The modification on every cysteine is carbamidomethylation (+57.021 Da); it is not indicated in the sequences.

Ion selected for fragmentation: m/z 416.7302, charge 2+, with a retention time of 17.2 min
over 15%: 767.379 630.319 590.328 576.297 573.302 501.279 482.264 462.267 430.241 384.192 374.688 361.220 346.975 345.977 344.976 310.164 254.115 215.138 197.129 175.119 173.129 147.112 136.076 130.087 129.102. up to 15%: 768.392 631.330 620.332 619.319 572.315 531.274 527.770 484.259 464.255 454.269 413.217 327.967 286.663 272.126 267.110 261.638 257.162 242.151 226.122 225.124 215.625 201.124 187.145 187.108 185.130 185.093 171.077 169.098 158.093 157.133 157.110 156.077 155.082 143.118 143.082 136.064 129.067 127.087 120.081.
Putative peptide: EIQTSVR
P(correct): 0.80
Matched peaks:
| m/z | ion |
|---|---|
| 175.119 | y1 |
| 361.220 | y3 |
| 462.267 | y4 |
| 590.328 | y5 |
| 157.110 | y1-H2O |
| 158.093 | y1-NH3 |
| 257.162 | y2-NH3 |
| 572.315 | y5-H2O |
| 573.302 | y5-NH3 |
| 286.663 | y5-H2O(2+) |
| 225.124 | b2-H2O |
| 215.138 | a2 |

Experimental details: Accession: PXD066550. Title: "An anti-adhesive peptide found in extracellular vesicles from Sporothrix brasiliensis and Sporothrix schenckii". Sample species: Sporothrix sp. Proteins were subjected to digestion with trypsin. Instrument: Orbitrap Exploris 480, HCD.